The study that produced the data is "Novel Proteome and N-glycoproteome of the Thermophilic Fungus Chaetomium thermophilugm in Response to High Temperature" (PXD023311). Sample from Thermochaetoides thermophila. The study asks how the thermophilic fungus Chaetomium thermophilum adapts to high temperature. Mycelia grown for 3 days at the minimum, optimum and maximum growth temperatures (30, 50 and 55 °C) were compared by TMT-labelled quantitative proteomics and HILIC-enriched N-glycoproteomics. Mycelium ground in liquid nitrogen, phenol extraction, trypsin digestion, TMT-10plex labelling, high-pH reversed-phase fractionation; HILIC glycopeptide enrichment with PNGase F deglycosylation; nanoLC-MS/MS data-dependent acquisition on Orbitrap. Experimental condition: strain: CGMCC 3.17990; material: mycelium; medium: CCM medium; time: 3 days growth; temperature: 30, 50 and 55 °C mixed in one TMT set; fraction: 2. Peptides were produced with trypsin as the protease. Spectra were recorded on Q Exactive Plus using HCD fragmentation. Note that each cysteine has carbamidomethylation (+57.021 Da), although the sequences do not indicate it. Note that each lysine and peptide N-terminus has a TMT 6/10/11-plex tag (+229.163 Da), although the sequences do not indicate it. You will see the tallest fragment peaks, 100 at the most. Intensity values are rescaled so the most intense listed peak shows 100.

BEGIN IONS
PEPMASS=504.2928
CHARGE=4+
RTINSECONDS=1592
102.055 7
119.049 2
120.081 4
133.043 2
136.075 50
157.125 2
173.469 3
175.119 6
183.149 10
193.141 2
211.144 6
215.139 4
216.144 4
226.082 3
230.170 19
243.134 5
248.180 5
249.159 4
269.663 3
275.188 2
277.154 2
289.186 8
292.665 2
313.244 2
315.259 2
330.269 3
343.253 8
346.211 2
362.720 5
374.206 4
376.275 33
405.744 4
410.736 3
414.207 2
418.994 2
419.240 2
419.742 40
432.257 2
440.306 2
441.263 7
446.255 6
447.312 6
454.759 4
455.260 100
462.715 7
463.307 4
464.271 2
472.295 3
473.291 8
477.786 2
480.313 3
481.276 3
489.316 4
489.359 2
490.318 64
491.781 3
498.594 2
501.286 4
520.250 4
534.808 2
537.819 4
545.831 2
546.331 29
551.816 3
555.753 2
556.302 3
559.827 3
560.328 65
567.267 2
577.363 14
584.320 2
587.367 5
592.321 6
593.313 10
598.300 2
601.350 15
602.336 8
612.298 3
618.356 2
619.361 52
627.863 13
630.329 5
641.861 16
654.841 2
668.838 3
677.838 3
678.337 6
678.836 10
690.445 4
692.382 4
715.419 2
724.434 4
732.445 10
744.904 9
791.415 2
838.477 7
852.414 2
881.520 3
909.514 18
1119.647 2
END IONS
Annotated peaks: y1+ = 376.28, y2+ = 490.32, y3+ = 619.36, y4+ = 732.45, b1+ = 343.25, b2+ = 440.31, b3+ = 577.36, b3++ = 289.19, b4+ = 724.43, b4++ = 362.72, b5+ = 838.48, b5++ = 419.74, b6+ = 909.51, b6++ = 455.26, b8+ = 1119.65, b8++ = 560.33, b9++ = 641.86, y2-NH3+ = 473.29, y3-H2O+ = 601.35, y3-NH3+ = 602.34, y4-NH3+ = 715.42, b5-H2O++ = 410.74, b6-H2O++ = 446.26, b8-NH3++ = 551.82, a1+ = 315.26, a6+ = 881.52, internal-PI-CO = 183.15, internal-PI = 211.14, internal-LE-CO = 215.14, internal-LE = 243.13, internal-IY-CO = 249.16, internal-IY = 277.15, internal-PIY = 374.21, internal-PHFNA = 567.27, imm(E) = 102.06, imm(F) = 120.08, imm(Y) = 136.08, cleaved tag = 230.17
Best match: IPHFNAPIYLENK
Confidence: 0.99
Modified residues: only the fixed ones | Elemental formula: C90[13C]8H150N20[15N]2O23 | Precursor mass error: -1.6 ppm | Intensity explained: 71% | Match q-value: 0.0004 | Protein: H/ACA ribonucleoprotein complex subunit (CTHT_0048300, G0SAZ1) | Neutral mass: 2013.142 Da | Stretches of unproven order: P7-I8